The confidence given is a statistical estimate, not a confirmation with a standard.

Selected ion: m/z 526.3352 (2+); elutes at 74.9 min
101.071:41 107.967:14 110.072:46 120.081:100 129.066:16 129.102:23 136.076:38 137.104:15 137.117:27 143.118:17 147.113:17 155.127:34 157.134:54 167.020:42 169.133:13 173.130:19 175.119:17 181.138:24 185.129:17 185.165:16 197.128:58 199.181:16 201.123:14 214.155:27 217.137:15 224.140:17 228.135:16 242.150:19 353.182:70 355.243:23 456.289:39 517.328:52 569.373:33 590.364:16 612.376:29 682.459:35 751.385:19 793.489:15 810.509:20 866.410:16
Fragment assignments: 155.13 (y1), 355.24 (y3), 456.29 (y4), 569.37 (y5), 682.46 (y6), 810.51 (y7), 242.15 (b2), 137.12 (y1-H2O), 793.49 (y7-NH3), 224.14 (b2-H2O), 353.18 (b3-NH3), 101.07 (a1), 214.16 (a2), 517.33 (prec-H2O^2+)
Peptide: QLQLITSLK[Label:13C(6)15N(2)] - 0.99
Elemental formula: C41[13C]6H86N10[15N]2O14 | Precursor mass error: +2.9 ppm | Intensity explained: 40% | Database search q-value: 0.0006 | Protein: Shootin-1 (SHTN1, A0MZ66) | Species: Homo sapiens | Order taken from the database: Q1-L2, S7-L8

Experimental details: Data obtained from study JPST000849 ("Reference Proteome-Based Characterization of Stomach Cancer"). The material is from Homo sapiens. Gastric cancer cell lysates mixed with a heavy SILAC-labelled reference proteome, digested, peptides fractionated, and fractions analysed by LC-MS/MS on a Q Exactive. Sample conditions: strain: SNU-1; material: cells; health: stomach cancer; fraction: fraction 7. Proteins were proteolysed with trypsin. Instrument used: Q Exactive. Fragmentation used: HCD.